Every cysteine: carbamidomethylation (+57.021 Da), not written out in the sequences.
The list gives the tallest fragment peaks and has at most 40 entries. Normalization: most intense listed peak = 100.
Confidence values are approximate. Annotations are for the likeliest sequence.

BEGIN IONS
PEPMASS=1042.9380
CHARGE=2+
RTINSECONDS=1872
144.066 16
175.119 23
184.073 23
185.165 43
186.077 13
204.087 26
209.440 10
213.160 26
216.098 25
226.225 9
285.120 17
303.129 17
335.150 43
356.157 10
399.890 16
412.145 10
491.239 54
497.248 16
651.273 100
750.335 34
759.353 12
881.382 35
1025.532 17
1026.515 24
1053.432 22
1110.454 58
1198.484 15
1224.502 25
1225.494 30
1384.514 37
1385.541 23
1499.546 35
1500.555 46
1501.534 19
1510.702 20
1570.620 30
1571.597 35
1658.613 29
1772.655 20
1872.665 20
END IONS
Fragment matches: 175.12 is y1, 335.15 is y2, 491.24 is y4, 651.27 is y5, 750.34 is y6, 881.38 is y7, 1053.43 is y9, 1110.45 is y10, 1224.50 is y11, 1384.51 is y12, 1499.55 is y13, 213.16 is b2, 185.17 is a2, 216.10 is int TN, 285.12 is int TNS-H2O, 303.13 is int TNS, 1500.56 is y13 iso1
Top hit: IVTNSADCNGGDMVCGVCR
Confidence: almost certain
Mods: only the fixed ones
Formula: C79H133N27O31S4
Calculated mass: 2083.8544 Da
Error: +3.4 ppm
Intensity explained: 59%
Bond coverage: 12 of 18
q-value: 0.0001
Measured neutral mass: 2083.861 Da
Residues whose order the peaks leave open: I1-V2, T3-A6, G11-D12, G16-V17

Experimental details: The proteins underwent trypsin digestion. Peptide fragmentation: HCD.